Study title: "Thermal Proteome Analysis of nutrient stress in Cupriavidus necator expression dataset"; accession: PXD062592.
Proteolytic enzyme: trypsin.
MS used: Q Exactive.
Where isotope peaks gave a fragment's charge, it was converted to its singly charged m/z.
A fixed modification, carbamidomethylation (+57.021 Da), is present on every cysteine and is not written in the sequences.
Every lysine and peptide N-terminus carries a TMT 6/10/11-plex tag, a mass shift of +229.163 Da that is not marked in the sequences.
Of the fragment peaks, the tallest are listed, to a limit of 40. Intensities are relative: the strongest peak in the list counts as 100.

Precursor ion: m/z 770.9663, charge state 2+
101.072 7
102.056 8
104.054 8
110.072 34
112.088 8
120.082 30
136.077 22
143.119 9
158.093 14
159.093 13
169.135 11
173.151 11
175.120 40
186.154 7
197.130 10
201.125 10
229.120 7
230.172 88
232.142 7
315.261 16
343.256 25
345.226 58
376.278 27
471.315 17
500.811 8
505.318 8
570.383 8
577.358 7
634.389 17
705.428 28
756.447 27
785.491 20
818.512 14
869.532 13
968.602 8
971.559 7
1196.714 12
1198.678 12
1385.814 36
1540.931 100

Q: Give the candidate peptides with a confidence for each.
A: IQVADLVLDLGR
Confidence in the match: 99%
Other candidates: none close

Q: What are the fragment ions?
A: 1540.931 = precursor+ | 230.172 = cleaved tag | 345.226 = y3+ | 175.120 = y1+ | 756.447 = b5+ | 343.256 = b1+ | 785.491 = y7+ | 471.315 = b2+ | 315.261 = a1+ | 158.093 = y1-NH3+ | 869.532 = b6+ | 1196.714 = b9+ | 1198.678 = y11+ | 112.088 = imm. R-NH3 | 968.602 = b7+ | 570.383 = b3+ | 101.072 = imm. Q | 232.142 = y2+ | 971.559 = y9+